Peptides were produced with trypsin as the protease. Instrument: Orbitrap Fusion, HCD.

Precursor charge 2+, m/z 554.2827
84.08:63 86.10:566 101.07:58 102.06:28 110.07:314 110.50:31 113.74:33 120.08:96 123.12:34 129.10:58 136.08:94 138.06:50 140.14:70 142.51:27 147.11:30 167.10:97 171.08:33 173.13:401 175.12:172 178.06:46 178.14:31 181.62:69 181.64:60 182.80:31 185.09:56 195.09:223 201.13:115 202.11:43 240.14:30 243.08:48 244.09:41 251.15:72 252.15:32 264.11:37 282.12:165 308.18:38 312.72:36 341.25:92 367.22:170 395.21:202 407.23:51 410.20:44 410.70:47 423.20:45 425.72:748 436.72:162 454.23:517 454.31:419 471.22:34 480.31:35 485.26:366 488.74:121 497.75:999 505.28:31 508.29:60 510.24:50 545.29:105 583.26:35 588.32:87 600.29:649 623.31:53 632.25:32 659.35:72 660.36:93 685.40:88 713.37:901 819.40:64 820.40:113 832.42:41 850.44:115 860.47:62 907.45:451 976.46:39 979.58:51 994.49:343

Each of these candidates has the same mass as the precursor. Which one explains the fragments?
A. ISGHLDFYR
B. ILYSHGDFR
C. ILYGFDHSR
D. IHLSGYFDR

It's A: ISGHLDFYR. The matched b and y ions number 11 for A, 3 for B, 3 for C and 6 for D.

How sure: very high, 99%
Peak annotations: 175.12 [y1]; 485.26 [y3]; 600.29 [y4]; 713.37 [y5]; 850.44 [y6]; 425.72 [y6^2]; 907.45 [y7]; 454.23 [y7^2]; 994.49 [y8]; 497.75 [y8^2]; 201.13 [b2]; 395.21 [b4]; 508.29 [b5]; 583.26 [y4-NH3]; 832.42 [y6-H2O]; 488.74 [y8-H2O^2]; 240.14 [b3-H2O]; 173.13 [a2]; 367.22 [a4]; 545.29 [p-H2O^2]; 167.10 [internal GH-CO]; 195.09 [internal GH]; 251.15 [internal HL]; 264.11 [internal SGH-H2O]; 282.12 [internal SGH]; 308.18 [internal GHL]; 86.10 [imm(L/I)]; 110.07 [imm(H)]; 120.08 [imm(F)]; 136.08 [imm(Y)]